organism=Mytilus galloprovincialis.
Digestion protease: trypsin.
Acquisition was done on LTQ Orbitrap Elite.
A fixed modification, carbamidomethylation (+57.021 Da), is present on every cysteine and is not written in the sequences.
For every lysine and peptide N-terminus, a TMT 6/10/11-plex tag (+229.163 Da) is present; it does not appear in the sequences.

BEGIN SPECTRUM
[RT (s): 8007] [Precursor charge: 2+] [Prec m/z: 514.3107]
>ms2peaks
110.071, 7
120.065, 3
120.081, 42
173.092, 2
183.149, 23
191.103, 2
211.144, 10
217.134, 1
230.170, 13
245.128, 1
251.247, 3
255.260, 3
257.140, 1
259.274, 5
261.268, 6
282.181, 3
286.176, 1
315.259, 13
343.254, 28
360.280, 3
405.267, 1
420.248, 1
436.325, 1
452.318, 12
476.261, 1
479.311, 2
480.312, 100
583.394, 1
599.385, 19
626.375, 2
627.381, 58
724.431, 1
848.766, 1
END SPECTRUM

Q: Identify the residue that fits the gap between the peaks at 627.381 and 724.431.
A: gap=97.050; residue=proline (P); residue mass=97.053

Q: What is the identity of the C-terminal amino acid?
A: Threonine, i.e. T.

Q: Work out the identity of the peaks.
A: 110.07 imm(H), 120.07 y1, 120.08 imm(F), 173.09 y2-H2O, 183.15 int. PL-CO, 191.10 y2, 211.14 int. PL, 217.13 int. FP-CO, 230.17 cleaved tag, 245.13 int. FP, 282.18 int. PLA, 286.18 y3-H2O, 315.26 a1, 343.25 b1, 452.32 a2, 480.31 b2, 599.39 a3, 627.38 b3, 724.43 b4

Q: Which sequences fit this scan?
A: {"IHFPLAT": 0.98}